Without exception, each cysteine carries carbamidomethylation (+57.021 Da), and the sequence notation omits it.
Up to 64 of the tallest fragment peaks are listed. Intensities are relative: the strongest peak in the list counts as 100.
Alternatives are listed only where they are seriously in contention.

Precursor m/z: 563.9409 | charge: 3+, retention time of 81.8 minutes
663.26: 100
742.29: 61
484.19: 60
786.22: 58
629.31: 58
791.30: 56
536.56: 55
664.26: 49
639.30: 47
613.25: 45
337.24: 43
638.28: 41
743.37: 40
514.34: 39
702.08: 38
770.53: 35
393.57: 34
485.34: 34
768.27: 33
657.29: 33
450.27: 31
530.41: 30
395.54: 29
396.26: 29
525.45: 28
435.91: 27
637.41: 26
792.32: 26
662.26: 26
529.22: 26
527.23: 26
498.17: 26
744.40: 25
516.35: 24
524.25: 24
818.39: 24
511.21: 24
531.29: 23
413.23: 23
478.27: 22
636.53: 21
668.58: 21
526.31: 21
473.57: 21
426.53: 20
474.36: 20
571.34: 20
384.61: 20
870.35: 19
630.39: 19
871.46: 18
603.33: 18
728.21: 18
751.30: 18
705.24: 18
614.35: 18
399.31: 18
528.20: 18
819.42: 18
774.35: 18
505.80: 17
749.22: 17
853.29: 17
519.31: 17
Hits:
1) EHIMQM(+15.99)LQNPDWK(+4.03) (confidence 0.80)
2) EHIM(+15.99)QMLQNPDWK(+4.03) (confidence 0.20)
Too few site-determining ions to place the modification firmly.
Source protein: Importin-5 (IPO5, O00410)
Protein positions: 361-373
Precursor neutral mass: 1688.801 Da
Matched peaks (best match):
663.26: 100 y5+
742.29: 61 n/a
484.19: 60 n/a
786.22: 58 b6+
629.31: 58 n/a
791.30: 56 y6+
536.56: 55 n/a
664.26: 49 y5+ iso1
639.30: 47 b5+
613.25: 45 n/a
337.24: 43 y2+
638.28: 41 n/a
743.37: 40 n/a
514.34: 39 b8++
702.08: 38 n/a
770.53: 35 b12++
393.57: 34 b6++
485.34: 34 n/a
768.27: 33 n/a
657.29: 33 n/a
450.27: 31 b7++
530.41: 30 n/a
395.54: 29 n/a
396.26: 29 y6++
525.45: 28 n/a
435.91: 27 n/a
637.41: 26 n/a
792.32: 26 y6+ iso1
662.26: 26 n/a
529.22: 26 n/a
527.23: 26 n/a
498.17: 26 n/a
744.40: 25 n/a
516.35: 24 n/a
524.25: 24 n/a
818.39: 24 n/a
511.21: 24 b4+
531.29: 23 n/a
413.23: 23 n/a
478.27: 22 n/a
636.53: 21 n/a
668.58: 21 n/a
526.31: 21 n/a
473.57: 21 n/a
426.53: 20 n/a
474.36: 20 n/a
571.34: 20 b9++
384.61: 20 n/a
870.35: 19 n/a
630.39: 19 n/a
871.46: 18 n/a
603.33: 18 n/a
728.21: 18 n/a
751.30: 18 n/a
705.24: 18 n/a
614.35: 18 n/a
399.31: 18 n/a
528.20: 18 n/a
819.42: 18 n/a
774.35: 18 n/a
505.80: 17 n/a
749.22: 17 n/a
853.29: 17 n/a
519.31: 17 n/a

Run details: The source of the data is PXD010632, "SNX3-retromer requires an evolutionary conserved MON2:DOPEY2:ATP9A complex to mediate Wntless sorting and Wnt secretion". Species sampled: Homo sapiens. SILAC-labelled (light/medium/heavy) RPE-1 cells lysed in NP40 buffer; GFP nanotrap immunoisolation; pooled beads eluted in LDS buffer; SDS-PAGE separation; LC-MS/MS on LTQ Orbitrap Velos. Digestion: trypsin. Setup: LTQ Orbitrap Velos, CID. Fragment m/z values are accurate only to about 0.5.